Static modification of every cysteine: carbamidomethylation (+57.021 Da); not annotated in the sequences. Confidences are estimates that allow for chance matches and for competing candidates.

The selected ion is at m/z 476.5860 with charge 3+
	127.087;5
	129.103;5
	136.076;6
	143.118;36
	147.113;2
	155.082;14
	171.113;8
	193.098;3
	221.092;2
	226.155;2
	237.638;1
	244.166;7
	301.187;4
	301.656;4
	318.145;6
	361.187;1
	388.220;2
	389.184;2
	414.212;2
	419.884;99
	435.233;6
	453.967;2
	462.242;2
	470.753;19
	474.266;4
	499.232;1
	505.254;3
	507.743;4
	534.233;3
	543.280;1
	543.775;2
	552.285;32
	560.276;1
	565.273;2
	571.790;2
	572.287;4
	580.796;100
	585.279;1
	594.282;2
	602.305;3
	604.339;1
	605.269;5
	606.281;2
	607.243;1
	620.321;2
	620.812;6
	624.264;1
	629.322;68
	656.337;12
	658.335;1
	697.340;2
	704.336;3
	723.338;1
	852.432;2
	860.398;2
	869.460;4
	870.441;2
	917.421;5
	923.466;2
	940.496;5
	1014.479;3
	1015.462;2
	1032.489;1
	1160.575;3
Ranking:
#1 GLPGYAGRPGNSGPK	99%
Chemical formula: C62H98N20O19; Backbone bonds with an ion: 10 of 14
Peak identities: 580.796 (y12^2); 419.884 (y13^3); 629.322 (y13^2); 143.118 (a2); 552.285 (y11^2); 470.753 (y10^2); 155.082 (PG internal); 656.337 (y7); 171.113 (b2); 244.166 (y2); 435.233 (b9^2); 136.076 (Imm-Y); 318.145 (PGY internal); 620.812 (y13-17^2); 129.103 (y1-18); 940.496 (y10); 127.087 (PG-28 internal); 869.460 (b9); 572.287 (y12-17^2); 301.187 (y3); 602.305 (PGYAGR internal); 193.098 (GY-28 internal); 1160.575 (y12); 226.155 (y2-18); 389.184 (PGYA internal); 620.321 (y13-18^2); 147.113 (y1); 571.790 (y12-18^2); 221.092 (GY internal); 543.775 (y11-17^2); 852.432 (b9-17); 923.466 (y10-17); 388.220 (y4); 462.242 (y10-17^2); 543.280 (y11-18^2)

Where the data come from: Sample from Homo sapiens. Protease used: trypsin. The technique used to fragment the peptides was HCD.